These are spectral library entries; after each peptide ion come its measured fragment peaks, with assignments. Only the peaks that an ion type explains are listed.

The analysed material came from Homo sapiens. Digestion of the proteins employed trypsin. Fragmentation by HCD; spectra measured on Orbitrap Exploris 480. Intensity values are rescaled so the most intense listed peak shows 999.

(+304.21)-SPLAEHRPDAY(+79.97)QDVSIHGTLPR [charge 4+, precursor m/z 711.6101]
102.054 / 46 "imm(E)"
110.071 / 999 "imm(H)"
136.075 / 139 "imm(Y)"
175.118 / 63 "y1"
255.145 / 131 "y2-NH3"
272.171 / 122 "y2"
331.689 / 67 "y6-H2O 2+"
340.694 / 535 "y6 2+"
392.245 / 195 "b1"
486.302 / 141 "y4"
490.286 / 76 "y9 2+"
543.323 / 835 "y5"
548.313 / 76 "b7 2+"
622.289 / 69 "b13 3+"
654.352 / 144 "b9 2+"
680.381 / 510 "y6"
770.235 / 59 "int(PDAY(+79.97)QD)"
793.465 / 121 "y7"
802.459 / 119 "b5"
811.384 / 107 "b11 2+"
862.486 / 60 "y8-H2O"
875.412 / 74 "b12 2+"
880.496 / 280 "y8"
923.923 / 48 "b13-H2O 2+"
932.926 / 302 "b13 2+"
1012.481 / 49 "y17-H2O 2+"
1016.971 / 185 "b15-H2O 2+"
1094.589 / 99 "y10"
Confidence in the match: high